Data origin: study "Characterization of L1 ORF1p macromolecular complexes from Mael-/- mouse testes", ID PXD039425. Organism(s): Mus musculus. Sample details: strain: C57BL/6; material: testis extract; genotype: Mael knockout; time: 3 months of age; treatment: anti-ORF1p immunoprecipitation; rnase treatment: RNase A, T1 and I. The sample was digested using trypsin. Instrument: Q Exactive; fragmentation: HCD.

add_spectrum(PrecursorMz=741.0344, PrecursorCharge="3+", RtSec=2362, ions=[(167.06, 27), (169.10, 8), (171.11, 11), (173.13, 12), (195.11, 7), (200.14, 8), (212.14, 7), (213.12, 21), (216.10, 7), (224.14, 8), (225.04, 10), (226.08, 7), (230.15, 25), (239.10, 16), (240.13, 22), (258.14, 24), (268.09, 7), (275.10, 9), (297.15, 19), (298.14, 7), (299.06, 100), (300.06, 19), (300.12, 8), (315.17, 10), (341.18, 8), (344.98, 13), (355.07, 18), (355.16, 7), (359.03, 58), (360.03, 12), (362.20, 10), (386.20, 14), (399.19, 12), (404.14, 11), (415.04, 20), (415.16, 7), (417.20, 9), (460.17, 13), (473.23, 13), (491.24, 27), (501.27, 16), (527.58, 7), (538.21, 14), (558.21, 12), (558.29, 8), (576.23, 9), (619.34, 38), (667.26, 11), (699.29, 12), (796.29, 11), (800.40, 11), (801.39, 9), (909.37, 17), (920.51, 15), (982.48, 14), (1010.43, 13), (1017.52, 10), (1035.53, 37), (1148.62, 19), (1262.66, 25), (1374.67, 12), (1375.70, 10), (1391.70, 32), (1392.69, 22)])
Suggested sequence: (cam)-ISGAEDSIENIDTTVKENTK [probable]
Modified residues: carbamidomethylation on the N-terminus; Chemical formula: C91H153N25O39; Monoisotopic mass: 2220.0758 Da; Explained intensity: 39%; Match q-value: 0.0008; Observed mass: 2220.081 Da; Order not fixed by the main ion series: E5-I8, T13-V15, N18-K20
Assignments:
y5: 619.34
y9: 1035.53
y12: 1391.70
y4: 491.24
y11: 1262.66
a2: 230.15
b2: 258.14
b2-H2O: 240.13
b3-H2O: 297.15
y10: 1148.62
y8: 920.51
y18++: 982.48
b4: 386.20
y4-H2O: 473.23
y12-NH3: 1374.67
b7-H2O: 699.29
b1: 171.11
y3: 362.20
b3: 315.17
y9-H2O: 1017.52
int. DTTV: 417.20
int. SGA: 216.10